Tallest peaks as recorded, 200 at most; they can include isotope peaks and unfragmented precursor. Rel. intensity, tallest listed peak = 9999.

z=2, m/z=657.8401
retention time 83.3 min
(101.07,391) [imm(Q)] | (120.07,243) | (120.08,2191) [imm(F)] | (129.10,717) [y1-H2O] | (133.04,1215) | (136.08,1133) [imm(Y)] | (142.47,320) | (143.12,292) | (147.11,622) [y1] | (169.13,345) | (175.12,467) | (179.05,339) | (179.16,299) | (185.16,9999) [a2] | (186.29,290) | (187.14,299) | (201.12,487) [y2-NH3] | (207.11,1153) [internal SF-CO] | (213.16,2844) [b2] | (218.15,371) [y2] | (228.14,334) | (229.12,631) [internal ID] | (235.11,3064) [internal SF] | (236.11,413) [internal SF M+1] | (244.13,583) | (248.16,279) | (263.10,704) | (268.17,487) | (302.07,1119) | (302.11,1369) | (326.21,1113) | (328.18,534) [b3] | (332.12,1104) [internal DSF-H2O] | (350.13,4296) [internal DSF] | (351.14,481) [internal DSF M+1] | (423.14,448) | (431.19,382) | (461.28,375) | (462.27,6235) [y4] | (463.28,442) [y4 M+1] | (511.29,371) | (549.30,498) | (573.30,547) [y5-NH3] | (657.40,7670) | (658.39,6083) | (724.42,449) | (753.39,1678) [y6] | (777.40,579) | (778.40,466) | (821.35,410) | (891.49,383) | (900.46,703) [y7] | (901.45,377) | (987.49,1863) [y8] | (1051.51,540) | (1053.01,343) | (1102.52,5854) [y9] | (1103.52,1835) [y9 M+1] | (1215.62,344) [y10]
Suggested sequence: VIDSFYQPFAK
Reliability: high
Intensity explained: 63% | Cleavages seen: 8 of 10 | From protein: DNA topoisomerase 1 (topA, A0A3Q8CYL1) | Location: 555-565 | Taxon: Liquorilactobacillus hordei | Order not fixed by the main ion series: Y6-Q7, P8-F9

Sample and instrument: Conditions of this sample: organism: Liquorilactobacillus hordei; strain: TMW 1.1822; material: whole culture cells; treatment: none (single culture); time: 10 hour; medium: water kefir medium. Protein cleavage by trypsin. The spectra come from Q Exactive HF, and fragmentation was by HCD.